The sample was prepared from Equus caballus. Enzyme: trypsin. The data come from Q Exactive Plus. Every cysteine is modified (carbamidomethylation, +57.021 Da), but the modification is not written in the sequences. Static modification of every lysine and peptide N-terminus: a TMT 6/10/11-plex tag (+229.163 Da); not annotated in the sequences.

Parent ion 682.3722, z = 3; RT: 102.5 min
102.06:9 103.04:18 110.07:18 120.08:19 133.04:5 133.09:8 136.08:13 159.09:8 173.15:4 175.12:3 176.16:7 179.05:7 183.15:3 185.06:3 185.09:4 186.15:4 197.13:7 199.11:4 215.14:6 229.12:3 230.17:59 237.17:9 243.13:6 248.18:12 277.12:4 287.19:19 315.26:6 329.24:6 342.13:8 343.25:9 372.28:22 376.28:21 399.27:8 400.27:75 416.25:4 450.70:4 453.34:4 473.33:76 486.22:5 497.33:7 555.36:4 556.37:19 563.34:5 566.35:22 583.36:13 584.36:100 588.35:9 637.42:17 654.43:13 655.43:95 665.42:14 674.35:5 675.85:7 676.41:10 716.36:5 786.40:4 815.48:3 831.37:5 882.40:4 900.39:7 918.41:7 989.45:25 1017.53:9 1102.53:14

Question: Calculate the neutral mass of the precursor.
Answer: 2044.095 Da = 3 × (m/z − 1.00728).

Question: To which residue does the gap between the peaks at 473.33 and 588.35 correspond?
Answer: A gap of 115.02 fits aspartate (D), residue mass 115.03.

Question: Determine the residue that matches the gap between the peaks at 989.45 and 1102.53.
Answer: Here the gap is 113.08, a match for leucine or isoleucine (L/I) with its residue mass of 113.08.

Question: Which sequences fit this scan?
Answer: WNGEDSALLELDPK 99%

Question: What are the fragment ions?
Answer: Imm-E (102.06); Imm-W (159.09); tag ion (230.17); y2(2+) (237.17); y1 (376.28); b1 (416.25); y2 (473.33); y3 (588.35); b4 (716.36); b5 (831.37); b6-H2O (900.39); b6 (918.41); b7 (989.45); b8 (1102.53)

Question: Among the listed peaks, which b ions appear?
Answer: b1, b4, b5, b6, b7 and b8.

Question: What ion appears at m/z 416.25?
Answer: m/z 416.25 is b1: the first residue (W), charge 1+.

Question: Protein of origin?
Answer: VWFD domain-containing protein (A0A3Q2HF40), residues 110 to 123.

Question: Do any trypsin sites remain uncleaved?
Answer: None were missed.